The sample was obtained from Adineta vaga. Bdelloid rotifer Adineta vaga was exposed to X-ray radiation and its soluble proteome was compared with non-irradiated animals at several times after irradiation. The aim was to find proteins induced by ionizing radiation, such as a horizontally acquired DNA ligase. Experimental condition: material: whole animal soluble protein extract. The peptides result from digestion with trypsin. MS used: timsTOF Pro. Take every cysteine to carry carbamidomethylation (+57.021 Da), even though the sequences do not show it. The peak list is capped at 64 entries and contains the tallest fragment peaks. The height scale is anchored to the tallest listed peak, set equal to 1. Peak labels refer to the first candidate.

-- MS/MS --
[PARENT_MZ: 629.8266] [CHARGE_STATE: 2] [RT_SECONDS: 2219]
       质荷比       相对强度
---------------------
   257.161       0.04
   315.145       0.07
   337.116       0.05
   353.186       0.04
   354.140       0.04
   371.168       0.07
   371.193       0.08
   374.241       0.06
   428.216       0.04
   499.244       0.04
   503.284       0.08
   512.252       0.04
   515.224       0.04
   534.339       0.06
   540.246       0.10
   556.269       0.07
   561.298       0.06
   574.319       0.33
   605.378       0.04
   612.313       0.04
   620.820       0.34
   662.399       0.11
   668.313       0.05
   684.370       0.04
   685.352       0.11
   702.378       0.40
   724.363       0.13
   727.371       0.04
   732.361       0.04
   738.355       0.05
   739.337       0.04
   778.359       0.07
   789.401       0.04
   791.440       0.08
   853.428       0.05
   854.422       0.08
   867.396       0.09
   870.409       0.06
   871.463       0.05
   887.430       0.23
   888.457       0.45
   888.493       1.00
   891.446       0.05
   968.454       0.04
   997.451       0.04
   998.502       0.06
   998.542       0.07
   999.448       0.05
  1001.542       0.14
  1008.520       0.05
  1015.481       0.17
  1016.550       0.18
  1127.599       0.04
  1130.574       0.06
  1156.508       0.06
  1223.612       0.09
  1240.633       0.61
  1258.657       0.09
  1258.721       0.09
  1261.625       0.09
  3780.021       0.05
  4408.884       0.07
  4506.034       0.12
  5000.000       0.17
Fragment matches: 374.241 = y3 +VQK | 503.284 = y4 +E | 574.319 = y5 +A | 702.378 = y6 +Q | 888.457 = y7 +W | 1001.542 = y8 +I | 1130.574 = y9 +E | 371.193 = b3 +QEI | 257.161 = y2-H2O | 684.370 = y6-H2O | 685.352 = y6-NH3 | 353.186 = b3-H2O | 540.246 = b4-NH3 | 738.355 = b6-H2O | 739.337 = b6-NH3 | 867.396 = b7-H2O | 620.820 = parent-H2O(2+) | 428.216 = int. QAEV | 515.224 = int. WQAE
Candidate: QEIWQAEVQK
Confidence: 99%
PTMs: none; Elemental formula: C56H87N15O18; Monoisotopic mass: 1257.6354 Da; Mass error: +2.6 ppm; Cleavages seen: 7 of 9; Observed mass: 1257.639 Da